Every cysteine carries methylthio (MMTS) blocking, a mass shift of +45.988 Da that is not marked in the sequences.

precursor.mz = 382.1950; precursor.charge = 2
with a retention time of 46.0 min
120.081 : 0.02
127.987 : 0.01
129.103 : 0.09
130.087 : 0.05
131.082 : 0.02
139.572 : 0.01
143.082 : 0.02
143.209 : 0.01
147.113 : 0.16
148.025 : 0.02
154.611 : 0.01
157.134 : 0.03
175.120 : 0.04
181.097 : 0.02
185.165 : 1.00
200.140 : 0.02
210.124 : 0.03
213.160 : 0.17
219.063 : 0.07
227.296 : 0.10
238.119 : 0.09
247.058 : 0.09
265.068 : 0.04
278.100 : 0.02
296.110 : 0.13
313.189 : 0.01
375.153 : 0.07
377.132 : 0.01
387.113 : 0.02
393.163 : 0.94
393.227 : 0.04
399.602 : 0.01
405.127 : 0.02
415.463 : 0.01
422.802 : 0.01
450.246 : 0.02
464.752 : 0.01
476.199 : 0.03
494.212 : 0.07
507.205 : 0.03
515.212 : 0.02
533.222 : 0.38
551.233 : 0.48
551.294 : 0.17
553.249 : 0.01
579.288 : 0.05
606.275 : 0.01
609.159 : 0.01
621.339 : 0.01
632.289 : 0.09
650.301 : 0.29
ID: LVGTPCK - 99%
Share of listed intensity explained: 81%
Cleavages seen: 6 of 6
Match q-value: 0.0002
Precursor neutral mass: 762.375 Da
Residues the ladder does not order: none
Matched peaks: 129.103 -> y1-H2O | 130.087 -> y1-NH3 | 147.113 -> y1 | 185.165 -> a2 | 213.160 -> b2 | 219.063 -> internal PC-CO | 247.058 -> internal PC | 278.100 -> y2-H2O | 296.110 -> y2 | 375.153 -> y3-H2O | 393.163 -> y3 | 405.127 -> internal GTPC | 476.199 -> y4-H2O | 494.212 -> y4 | 533.222 -> y5-H2O | 551.233 -> y5 | 632.289 -> y6-H2O | 650.301 -> y6

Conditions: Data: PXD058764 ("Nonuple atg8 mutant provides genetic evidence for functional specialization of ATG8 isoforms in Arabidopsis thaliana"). Sample: Arabidopsis thaliana. Sample conditions: strain: Col-0; material: seedlings, 7-day-old; extract: streptavidin pull-down of biotinylated proteins, on-bead trypsin digest. Enzymatic digestion was performed using trypsin. Setup: Orbitrap Exploris 480, HCD.